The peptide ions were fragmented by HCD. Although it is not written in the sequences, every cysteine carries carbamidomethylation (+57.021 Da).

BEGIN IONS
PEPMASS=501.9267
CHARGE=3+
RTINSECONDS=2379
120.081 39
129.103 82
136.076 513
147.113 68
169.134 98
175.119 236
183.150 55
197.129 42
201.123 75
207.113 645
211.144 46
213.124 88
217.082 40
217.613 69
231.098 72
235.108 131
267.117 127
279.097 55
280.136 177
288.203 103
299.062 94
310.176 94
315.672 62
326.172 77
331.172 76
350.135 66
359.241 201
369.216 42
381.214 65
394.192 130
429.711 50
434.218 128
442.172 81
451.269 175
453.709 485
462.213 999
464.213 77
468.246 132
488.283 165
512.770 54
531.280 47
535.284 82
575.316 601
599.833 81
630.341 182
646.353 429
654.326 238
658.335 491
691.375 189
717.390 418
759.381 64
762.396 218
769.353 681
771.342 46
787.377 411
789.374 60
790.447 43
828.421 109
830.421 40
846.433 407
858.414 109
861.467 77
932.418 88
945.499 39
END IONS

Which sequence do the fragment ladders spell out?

Precursor m/z 501.9267, charge 3+, neutral mass 1502.758 Da.

Starting from water plus a proton (19.018), the y series reads from the C-terminus:
y1 175.119: +156.101 = R
y2 288.203: +113.084 = L/I
y3 359.241: +71.038 = A
y4 488.283: +129.042 = E
y5 575.316: +87.033 = S
y6 646.353: +71.037 = A
y7 717.390: +71.037 = A
y8 846.433: +129.043 = E
y9 945.499: +99.066 = V
Mass difference, last y ion to MH+: 558.27 = residues left unassigned

Here is the b series, read from the N-terminus and starting from a proton (1.007):
b 331.172: +330.165 = residues left unassigned
b 462.213: +131.041 = M
b 658.335: +196.122 = a gap (could be P + V, in either order)
b 787.377: +129.042 = E
b 858.414: +71.037 = A

Given the precursor mass, the b ion at 462.213 and the y ion at 945.499 break bonds that are 97.06 apart: P

Partial sequence: [330.165]MPVEAASEALR. Each L may be isoleucine.

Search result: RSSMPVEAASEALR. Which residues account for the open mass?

330.165: RSS, 330.165 by calculation
The peptide's calculated mass is 1502.751 Da.

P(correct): 0.99
What each peak is: y1+ at 175.12; y2+ at 288.20; y3+ at 359.24; y4+ at 488.28; y5+ at 575.32; y6+ at 646.35; y7+ at 717.39; y8+ at 846.43; y9+ at 945.50; b3+ at 331.17; b4+ at 462.21; b5++ at 280.14; b6+ at 658.34; b7+ at 787.38; b7++ at 394.19; b8+ at 858.41; b8++ at 429.71; y8-H2O+ at 828.42; y10-H2O++ at 512.77; a4+ at 434.22; a6+ at 630.34; a7+ at 759.38; a8+ at 830.42; int PV-CO at 169.13; int PV at 197.13; int SE at 217.08; int PVE at 326.17; int PVEAA at 468.25